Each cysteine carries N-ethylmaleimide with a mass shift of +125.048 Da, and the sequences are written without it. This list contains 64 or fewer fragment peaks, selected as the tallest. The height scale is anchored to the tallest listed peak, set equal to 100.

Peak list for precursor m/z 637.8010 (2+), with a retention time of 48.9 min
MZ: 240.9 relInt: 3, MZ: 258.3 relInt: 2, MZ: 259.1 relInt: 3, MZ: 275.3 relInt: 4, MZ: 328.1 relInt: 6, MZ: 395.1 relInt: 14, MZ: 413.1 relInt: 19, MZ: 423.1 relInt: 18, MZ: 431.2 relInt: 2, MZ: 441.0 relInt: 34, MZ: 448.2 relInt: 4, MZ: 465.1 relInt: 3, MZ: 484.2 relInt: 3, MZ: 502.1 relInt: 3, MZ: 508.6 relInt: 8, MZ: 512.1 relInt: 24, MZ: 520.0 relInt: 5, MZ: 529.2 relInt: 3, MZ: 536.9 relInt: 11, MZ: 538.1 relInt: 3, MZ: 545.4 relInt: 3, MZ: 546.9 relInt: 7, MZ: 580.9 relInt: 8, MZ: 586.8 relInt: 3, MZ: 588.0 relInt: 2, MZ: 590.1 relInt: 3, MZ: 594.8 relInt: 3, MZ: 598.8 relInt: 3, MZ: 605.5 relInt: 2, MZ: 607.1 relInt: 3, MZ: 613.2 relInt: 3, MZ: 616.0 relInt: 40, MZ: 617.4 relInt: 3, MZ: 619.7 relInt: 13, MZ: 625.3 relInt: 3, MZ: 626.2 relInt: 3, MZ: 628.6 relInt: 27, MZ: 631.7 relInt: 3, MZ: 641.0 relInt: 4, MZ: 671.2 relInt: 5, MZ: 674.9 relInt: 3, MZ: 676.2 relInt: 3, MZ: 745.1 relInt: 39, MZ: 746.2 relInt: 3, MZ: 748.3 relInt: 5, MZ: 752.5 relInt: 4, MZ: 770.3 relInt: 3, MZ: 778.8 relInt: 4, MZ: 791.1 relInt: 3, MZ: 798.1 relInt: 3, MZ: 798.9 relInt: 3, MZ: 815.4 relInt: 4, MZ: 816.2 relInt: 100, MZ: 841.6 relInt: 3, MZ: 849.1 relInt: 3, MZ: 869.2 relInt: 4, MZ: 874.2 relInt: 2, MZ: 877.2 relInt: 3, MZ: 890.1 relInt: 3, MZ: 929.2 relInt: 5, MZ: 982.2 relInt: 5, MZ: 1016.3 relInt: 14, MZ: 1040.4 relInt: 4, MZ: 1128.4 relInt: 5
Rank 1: EESIAECLQK, probability 0.99
Elemental formula: C53H87N13O21S
Theoretical neutral mass: 1273.5860 Da
Share of listed intensity explained: 56%
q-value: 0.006
Order not fixed by the main ion series: C7-K10
Fragment assignments:
* 616.0 = y(4)
* 745.1 = y(5)
* 816.2 = y(6)
* 929.2 = y(7)
* 1016.3 = y(8)
* 240.9 = b(2)-H2O
* 441.0 = b(4)-H2O
* 512.1 = b(5)-H2O
* 641.0 = b(6)-H2O
* 869.2 = b(7)-H2O
* 982.2 = b(8)-H2O
* 628.6 = prec-H2O^2
* 746.2 = y(5) isotope

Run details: Digest: trypsin. The instrument in this experiment was Orbitrap Fusion Lumos; ions were fragmented by CID. Fragments were measured at unit resolution, so match them within 0.5 m/z.